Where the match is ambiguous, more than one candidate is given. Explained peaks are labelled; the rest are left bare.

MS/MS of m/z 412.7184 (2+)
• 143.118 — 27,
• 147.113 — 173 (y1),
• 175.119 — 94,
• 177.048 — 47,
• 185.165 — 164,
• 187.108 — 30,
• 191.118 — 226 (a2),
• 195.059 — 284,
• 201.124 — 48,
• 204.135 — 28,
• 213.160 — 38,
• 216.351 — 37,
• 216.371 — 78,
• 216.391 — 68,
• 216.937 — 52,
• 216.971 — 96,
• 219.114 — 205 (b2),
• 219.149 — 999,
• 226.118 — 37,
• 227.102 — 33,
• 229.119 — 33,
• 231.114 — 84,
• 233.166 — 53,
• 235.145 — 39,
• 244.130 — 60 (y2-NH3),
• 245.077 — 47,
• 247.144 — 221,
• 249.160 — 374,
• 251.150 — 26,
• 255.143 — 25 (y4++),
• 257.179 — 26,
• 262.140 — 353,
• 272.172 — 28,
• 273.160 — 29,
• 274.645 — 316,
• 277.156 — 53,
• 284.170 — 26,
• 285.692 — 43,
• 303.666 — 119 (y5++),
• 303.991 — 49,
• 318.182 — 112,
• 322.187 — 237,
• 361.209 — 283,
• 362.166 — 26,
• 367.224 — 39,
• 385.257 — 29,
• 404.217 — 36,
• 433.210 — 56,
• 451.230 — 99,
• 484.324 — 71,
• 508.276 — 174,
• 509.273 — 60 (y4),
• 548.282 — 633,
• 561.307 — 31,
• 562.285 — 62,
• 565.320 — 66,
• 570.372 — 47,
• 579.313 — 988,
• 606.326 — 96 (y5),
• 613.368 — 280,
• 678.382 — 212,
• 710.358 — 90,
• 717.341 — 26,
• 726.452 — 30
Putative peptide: AFPFTNK, 80%
Observed mass: 823.422 Da

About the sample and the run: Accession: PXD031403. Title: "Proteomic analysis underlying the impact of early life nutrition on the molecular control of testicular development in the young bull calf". Species of origin: Bos taurus. Sample conditions: material: testes parenchyma. Enzymatic digestion was performed using trypsin. The instrument was Q Exactive, and the fragmentation method was HCD.